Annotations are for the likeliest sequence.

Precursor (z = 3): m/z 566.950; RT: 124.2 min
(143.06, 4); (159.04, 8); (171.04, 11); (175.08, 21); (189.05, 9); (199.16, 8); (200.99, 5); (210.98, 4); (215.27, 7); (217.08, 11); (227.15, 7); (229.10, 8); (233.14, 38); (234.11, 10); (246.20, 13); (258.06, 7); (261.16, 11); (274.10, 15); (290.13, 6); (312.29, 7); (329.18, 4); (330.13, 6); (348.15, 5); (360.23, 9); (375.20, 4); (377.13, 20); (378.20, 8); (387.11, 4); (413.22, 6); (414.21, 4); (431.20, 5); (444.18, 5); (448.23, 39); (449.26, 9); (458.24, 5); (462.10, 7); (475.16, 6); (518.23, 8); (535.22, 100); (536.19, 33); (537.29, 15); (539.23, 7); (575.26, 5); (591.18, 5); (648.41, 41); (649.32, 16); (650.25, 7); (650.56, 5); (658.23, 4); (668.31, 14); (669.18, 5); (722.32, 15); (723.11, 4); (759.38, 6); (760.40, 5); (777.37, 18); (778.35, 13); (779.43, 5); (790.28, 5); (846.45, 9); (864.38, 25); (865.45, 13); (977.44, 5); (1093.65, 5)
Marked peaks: 175.08 y1 +R, 246.20 y2 +A, 377.13 y3 +M, 189.05 y3^2, 448.23 y4 +A, 535.22 y5 +S, 648.41 y6 +L, 777.37 y7 +E, 864.38 y8 +S, 977.44 y9 +L, 261.16 b2 +LF, 348.15 b3 +S, 722.32 b7, 229.10 y2-NH3, 360.23 y3-NH3, 759.38 y7-H2O, 330.13 b3-H2O, 233.14 a2, 649.32 y6 iso1, 865.45 y8 iso1
Candidate: LFSTSADLSELSAMAR (high, 99%)
PTMs: none; Formula: C72H119N19O26S; Calculated mass: 1697.8294 Da; Matched intensity: 56%; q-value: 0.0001; Observed mass: 1697.828 Da; Order not fixed by the main ion series: L1-F2, T4-D7

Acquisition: Species: Mus musculus. The proteins were cleaved with trypsin. MS2 resolution: low (0.5 m/z tolerance).